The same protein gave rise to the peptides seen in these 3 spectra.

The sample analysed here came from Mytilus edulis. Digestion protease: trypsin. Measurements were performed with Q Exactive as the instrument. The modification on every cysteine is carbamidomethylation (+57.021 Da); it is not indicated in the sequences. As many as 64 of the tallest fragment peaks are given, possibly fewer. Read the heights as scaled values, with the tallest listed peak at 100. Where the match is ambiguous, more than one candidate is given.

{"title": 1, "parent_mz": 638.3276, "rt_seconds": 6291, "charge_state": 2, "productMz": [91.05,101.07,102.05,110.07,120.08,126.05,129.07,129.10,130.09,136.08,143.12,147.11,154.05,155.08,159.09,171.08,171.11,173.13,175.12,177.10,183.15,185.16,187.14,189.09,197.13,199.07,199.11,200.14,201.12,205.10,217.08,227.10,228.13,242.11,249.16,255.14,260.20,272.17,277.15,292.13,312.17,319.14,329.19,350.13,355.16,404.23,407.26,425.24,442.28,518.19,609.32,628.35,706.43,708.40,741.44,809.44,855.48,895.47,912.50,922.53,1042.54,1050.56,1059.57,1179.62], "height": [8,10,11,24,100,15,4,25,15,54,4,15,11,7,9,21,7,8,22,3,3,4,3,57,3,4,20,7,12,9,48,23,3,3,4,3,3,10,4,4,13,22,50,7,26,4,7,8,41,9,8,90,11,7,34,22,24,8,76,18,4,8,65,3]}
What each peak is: 175.12: y(1) +R | 272.17: y(2) +P | 329.19: y(3) +G | 442.28: y(4) +L | 628.35: y(5) +W | 741.44: y(6) +I | 855.48: y(7) +N | 912.50: y(8) +G | 1059.57: y(9) +F | 217.08: b(2) +SE | 255.14: y(2)-NH3 | 312.17: y(3)-NH3 | 1042.54: y(9)-NH3 | 199.07: b(2)-H2O | 518.19: b(5)-NH3 | 189.09: a(2) | 143.12: internal LG-CO | 155.08: internal GP | 171.11: internal LG | 177.10: internal FG-CO | 200.14: internal NI-CO | 205.10: internal FG | 228.13: internal NI | 319.14: internal FGN | 102.05: immonium E | 120.08: immonium F | 159.09: immonium W
Peptide call: SEFGNIWLGPR [0.99]

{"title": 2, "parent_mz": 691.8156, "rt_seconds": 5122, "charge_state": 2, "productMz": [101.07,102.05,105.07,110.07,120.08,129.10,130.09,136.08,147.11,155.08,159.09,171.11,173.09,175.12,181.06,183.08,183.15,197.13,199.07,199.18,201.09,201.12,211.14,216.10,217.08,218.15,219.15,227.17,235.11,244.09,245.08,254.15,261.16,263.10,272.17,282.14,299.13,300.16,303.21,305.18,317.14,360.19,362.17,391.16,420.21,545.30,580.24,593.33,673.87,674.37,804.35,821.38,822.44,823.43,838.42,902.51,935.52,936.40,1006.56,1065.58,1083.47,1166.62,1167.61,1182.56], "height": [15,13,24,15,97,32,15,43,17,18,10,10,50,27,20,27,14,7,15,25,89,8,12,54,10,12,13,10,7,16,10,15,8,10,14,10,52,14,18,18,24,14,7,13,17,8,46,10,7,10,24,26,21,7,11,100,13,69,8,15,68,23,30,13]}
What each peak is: 147.11: y(1) +K | 218.15: y(2) +A | 305.18: y(3) +S | 420.21: y(4) +D | 580.24: y(5) +C | 821.38: y(7) +QL | 936.40: y(8) +D | 1083.47: y(9) +F | 201.09: b(2) +EA | 300.16: b(3) +V | 129.10: y(1)-H2O | 130.09: y(1)-NH3 | 201.12: y(2)-NH3 | 804.35: y(7)-NH3 | 183.08: b(2)-H2O | 282.14: b(3)-H2O | 102.05: a(1) | 173.09: a(2) | 171.11: internal AV | 235.11: internal FD-CO | 244.09: internal DQ | 263.10: internal FD | 362.17: internal VFD | 391.16: internal FDQ | 101.07: immonium Q | 120.08: immonium F
Peptide call: EAVFDQLCDSAK [0.99]
Likely co-fragmented peptide: SQTYPLFIQER, charge 2, m/z 691.36; its peaks: 175.12: y(1) | 216.10: b(2) | 317.14: b(3) | 545.30: y(4) | 902.51: y(7) | 1166.62: y(9)

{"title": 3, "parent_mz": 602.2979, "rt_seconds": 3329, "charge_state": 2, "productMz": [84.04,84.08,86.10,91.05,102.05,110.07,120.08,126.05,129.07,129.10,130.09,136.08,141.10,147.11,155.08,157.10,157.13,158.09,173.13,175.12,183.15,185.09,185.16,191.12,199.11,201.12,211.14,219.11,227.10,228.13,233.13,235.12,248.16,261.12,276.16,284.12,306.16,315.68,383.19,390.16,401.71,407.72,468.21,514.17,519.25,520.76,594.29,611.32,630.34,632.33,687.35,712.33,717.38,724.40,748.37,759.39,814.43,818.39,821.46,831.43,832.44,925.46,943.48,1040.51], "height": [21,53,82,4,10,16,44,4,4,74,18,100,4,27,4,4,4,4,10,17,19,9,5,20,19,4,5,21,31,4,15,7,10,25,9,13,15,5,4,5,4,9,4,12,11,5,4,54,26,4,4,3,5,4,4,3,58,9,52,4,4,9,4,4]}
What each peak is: 147.11: y(1) +K | 248.16: y(2) +T | 630.34: y(6) | 315.68: y(6)²⁺ | 717.38: y(7) +S | 814.43: y(8) +P | 407.72: y(8)²⁺ | 1040.51: y(10) +PE | 520.76: y(10)²⁺ | 261.12: b(2) +YP | 390.16: b(3) +E | 129.10: y(1)-H2O | 130.09: y(1)-NH3 | 925.46: y(9)-H2O | 233.13: a(2) | 284.12: internal PAD | 383.19: internal PADV | 468.21: internal PSPAD | 84.04: immonium E-H2O | 84.08: immonium K-NH3 | 102.05: immonium E | 136.08: immonium Y
Peptide call: YPEPSPADVTK [0.99]

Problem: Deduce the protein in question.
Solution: Inactive rhomboid protein 2 (MEDL_40396, A0A8S3T0R8).

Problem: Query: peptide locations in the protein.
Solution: YPEPSPADVTK (98-108), EAVFDQLCDSAK (225-236), SEFGNIWLGPR (307-317).

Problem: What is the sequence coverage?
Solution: Sequence coverage: 34/728 residues, 5%.